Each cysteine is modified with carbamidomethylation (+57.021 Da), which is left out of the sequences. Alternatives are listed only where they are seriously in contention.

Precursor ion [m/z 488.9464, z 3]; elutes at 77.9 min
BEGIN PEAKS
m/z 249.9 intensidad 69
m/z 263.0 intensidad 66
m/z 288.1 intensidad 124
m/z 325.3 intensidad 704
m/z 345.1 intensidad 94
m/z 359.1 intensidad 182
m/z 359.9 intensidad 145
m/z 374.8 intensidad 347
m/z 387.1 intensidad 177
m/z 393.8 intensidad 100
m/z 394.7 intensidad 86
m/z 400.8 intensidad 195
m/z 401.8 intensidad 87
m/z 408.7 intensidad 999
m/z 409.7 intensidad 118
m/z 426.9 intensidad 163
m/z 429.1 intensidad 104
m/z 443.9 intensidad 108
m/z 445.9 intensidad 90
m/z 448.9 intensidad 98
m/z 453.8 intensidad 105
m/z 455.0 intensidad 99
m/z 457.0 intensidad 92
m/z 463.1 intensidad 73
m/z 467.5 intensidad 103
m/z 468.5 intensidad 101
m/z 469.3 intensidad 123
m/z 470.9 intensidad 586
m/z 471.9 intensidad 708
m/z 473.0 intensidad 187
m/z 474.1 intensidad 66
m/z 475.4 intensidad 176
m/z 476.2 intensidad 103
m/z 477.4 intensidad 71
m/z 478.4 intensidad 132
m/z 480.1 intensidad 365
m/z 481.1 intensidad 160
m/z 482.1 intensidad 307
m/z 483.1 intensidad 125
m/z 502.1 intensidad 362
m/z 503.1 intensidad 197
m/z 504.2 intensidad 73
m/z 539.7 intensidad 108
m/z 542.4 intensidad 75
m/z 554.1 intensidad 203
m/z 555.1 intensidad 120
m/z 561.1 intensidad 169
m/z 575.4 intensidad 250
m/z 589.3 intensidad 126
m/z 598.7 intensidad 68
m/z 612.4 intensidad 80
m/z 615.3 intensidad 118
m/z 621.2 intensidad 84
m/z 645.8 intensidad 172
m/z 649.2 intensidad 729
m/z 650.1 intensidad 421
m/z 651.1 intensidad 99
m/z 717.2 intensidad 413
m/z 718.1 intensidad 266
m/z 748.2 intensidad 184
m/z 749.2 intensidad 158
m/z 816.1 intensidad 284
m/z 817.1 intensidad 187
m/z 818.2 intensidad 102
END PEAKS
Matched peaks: 408.7 -> b7²⁺, 649.2 -> y5, 325.3 -> y5²⁺, 717.2 -> b6, 502.1 -> y4, 374.8 -> y6²⁺, 482.1 -> b8²⁺, 816.1 -> b7, 554.1 -> b5, 817.1 -> b7 M+1, 748.2 -> y6, 359.1 -> b6²⁺, 387.1 -> y3, 645.8 -> b11²⁺, 589.3 -> b10²⁺, 288.1 -> y2, 539.7 -> b9²⁺, 612.4 -> y10²⁺
Best match: LQIQAYVFDVIR
Confidence: 99%
Modified residues: none
Elemental formula: C69H109N17O18
Precursor error: +2.5 ppm
Share of listed intensity explained: 44%
Backbone bonds with an ion: 8 of 11
Neutral mass: 1463.817 Da
Residues the ladder does not order: L1-Q2, I3-A5

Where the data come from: Proteins were cut into peptides with trypsin. Peptide fragmentation: CID. MS2 resolution: low (0.5 m/z tolerance).